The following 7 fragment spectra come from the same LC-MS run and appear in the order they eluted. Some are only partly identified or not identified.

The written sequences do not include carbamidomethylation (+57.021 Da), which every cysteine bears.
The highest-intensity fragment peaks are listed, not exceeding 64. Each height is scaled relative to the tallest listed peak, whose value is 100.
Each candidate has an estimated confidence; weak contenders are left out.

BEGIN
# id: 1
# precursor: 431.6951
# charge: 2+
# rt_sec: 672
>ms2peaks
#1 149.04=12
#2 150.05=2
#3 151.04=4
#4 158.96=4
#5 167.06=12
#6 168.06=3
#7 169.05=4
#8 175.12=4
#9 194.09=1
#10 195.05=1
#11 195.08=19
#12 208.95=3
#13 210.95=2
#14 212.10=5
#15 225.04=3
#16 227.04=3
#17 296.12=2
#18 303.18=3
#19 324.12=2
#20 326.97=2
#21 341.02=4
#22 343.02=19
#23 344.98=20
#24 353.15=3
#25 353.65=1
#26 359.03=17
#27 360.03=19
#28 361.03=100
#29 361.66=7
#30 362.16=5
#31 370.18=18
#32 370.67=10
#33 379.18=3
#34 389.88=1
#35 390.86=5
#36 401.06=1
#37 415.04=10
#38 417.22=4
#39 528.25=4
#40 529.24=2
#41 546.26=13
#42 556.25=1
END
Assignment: NMAENQR [0.75]
Peak identities: 175.12 is y1, 303.18 is y2, 417.22 is y3, 528.25 is y4-H2O, 529.24 is y4-NH3, 546.26 is y4

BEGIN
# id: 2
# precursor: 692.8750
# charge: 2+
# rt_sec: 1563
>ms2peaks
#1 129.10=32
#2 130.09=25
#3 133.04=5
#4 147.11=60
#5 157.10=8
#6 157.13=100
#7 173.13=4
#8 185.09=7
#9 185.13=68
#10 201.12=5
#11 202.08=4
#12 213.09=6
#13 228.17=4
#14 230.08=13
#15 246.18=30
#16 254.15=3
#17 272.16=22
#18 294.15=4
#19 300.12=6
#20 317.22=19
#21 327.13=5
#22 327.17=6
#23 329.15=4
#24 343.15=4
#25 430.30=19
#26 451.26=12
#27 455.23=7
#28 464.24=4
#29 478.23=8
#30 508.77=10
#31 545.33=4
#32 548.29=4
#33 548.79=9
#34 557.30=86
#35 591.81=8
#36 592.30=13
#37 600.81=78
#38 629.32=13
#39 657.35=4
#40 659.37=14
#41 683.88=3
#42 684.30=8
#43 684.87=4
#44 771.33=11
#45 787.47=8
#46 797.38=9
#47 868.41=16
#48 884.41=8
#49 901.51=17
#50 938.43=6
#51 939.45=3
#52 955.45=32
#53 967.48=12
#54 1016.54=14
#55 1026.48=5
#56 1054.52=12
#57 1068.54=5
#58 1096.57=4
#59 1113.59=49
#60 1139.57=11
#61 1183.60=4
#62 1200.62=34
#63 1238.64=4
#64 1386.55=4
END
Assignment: none found

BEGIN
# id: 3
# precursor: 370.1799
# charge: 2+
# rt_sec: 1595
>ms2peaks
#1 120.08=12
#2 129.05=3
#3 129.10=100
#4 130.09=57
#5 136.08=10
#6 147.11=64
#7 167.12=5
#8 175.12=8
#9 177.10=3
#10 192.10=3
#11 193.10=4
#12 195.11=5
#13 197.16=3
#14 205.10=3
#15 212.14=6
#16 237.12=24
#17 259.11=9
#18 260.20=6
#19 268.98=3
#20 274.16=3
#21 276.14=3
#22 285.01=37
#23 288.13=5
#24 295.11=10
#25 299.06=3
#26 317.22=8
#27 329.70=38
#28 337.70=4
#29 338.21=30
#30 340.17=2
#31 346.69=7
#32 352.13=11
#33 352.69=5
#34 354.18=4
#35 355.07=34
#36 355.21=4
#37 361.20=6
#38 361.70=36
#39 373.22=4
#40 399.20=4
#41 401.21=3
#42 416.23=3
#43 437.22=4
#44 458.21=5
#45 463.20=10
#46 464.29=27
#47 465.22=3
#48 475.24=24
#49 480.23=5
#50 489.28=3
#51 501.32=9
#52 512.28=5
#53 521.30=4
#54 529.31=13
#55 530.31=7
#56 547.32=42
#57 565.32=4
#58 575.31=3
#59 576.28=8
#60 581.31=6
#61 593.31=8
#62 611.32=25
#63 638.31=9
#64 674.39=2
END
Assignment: no confident match

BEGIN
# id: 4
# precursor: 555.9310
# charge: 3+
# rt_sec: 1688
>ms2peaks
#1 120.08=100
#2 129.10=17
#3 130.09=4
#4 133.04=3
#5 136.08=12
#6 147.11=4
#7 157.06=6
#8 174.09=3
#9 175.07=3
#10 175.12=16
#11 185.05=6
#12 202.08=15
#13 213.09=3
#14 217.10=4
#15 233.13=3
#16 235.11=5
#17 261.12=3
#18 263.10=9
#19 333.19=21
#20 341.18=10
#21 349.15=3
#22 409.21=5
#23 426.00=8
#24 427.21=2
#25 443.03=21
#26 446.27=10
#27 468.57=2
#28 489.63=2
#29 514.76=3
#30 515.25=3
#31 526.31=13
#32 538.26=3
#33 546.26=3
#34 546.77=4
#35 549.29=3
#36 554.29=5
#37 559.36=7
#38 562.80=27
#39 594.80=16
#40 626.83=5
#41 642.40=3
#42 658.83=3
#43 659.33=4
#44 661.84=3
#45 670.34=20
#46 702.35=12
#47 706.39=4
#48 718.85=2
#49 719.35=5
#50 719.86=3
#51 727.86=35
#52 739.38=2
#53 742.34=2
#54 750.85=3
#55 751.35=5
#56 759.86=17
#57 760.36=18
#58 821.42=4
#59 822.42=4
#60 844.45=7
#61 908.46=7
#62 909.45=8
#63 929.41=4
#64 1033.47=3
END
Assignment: unidentified
A peptide near this m/z would explain some peaks: SNSDM[+15.9949]LIGTR/2 at m/z 555.27, with 175.12 is y1, 202.08 is b2, 333.19 is y3, 446.27 is y4, 559.36 is y5, 821.42 is y7, 908.46 is y8

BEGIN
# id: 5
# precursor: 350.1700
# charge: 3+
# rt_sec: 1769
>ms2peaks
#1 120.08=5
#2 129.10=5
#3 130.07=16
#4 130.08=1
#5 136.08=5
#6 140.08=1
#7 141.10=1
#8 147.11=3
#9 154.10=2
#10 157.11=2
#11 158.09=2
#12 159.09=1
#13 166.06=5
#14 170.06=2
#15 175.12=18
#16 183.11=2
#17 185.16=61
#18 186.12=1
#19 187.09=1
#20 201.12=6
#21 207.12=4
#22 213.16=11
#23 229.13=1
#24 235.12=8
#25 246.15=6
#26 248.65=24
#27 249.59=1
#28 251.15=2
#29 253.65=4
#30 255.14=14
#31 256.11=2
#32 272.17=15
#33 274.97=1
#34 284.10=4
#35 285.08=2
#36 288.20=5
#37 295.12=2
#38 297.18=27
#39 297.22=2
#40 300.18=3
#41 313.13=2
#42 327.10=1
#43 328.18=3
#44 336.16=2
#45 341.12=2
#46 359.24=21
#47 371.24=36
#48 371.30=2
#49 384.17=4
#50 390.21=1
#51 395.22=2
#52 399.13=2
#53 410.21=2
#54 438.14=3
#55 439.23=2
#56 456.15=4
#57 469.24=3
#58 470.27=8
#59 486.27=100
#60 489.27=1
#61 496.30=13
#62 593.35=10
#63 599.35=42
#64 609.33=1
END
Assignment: no reliable match

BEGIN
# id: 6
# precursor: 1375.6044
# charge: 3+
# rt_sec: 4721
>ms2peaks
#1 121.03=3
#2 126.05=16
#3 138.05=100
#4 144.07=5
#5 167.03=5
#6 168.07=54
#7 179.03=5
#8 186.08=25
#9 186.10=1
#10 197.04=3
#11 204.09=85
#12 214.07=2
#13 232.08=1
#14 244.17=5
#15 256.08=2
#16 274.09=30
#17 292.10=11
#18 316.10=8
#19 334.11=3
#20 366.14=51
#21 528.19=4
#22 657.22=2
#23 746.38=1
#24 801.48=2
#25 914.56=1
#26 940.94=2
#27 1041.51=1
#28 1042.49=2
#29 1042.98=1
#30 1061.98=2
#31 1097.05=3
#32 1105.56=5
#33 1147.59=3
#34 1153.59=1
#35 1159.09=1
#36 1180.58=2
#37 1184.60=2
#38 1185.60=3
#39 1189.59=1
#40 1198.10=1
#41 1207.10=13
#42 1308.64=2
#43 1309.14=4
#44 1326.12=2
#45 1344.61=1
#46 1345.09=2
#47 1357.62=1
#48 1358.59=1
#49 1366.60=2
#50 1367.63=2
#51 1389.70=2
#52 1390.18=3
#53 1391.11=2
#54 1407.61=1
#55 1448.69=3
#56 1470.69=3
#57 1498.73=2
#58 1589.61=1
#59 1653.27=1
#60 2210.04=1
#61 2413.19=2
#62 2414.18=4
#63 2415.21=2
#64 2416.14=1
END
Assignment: no peptide assigned

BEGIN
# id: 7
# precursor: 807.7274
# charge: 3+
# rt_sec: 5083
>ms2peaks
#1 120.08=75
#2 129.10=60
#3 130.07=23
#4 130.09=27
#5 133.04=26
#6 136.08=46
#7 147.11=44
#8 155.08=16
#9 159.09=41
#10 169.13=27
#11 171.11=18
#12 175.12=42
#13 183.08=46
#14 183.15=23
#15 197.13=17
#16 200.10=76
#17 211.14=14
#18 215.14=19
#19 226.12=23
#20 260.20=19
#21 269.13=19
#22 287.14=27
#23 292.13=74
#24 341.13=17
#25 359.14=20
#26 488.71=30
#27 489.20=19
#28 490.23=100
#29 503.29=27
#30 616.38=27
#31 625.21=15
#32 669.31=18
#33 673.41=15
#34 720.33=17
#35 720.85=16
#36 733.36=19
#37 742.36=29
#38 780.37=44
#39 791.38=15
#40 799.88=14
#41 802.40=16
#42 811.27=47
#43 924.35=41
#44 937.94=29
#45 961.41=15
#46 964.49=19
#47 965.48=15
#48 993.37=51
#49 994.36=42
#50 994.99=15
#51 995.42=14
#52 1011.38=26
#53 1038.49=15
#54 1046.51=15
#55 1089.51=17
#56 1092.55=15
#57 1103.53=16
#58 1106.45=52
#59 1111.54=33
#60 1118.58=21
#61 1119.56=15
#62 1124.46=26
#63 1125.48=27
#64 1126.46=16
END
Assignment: not identified

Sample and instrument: Species of origin: Dicentrarchus labrax. Proteolytic enzyme: trypsin. The instrument was Orbitrap Exploris 480.